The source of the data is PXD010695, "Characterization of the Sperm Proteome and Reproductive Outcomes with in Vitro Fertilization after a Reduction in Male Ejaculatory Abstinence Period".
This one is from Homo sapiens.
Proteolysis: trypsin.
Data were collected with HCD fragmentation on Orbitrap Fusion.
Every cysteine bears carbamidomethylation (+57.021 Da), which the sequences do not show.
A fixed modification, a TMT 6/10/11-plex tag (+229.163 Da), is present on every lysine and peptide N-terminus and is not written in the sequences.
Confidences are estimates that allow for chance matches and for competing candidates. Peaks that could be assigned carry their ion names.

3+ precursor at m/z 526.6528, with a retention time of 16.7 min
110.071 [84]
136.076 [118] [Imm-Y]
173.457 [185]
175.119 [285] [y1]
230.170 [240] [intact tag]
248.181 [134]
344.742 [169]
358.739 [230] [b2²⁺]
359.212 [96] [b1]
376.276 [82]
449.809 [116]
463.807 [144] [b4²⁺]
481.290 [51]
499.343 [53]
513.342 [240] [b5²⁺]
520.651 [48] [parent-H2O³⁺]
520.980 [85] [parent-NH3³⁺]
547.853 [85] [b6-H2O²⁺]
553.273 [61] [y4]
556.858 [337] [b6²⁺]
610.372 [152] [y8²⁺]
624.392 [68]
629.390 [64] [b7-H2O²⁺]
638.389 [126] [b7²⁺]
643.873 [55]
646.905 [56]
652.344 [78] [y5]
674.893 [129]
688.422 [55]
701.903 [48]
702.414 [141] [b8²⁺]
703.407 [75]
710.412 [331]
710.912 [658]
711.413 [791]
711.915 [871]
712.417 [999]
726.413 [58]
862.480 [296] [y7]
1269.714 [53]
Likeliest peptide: EKPIVSYQR [0.99]
Modified residues: only the fixed ones
Error: +1.5 ppm
Share of listed intensity explained: 36%
Bond coverage: 7 of 8
Protein match: Centrosome-associated protein ALMS1 (ALMS1, Q8TCU4)
Protein positions: 1810-1818
Observed mass: 1576.937 Da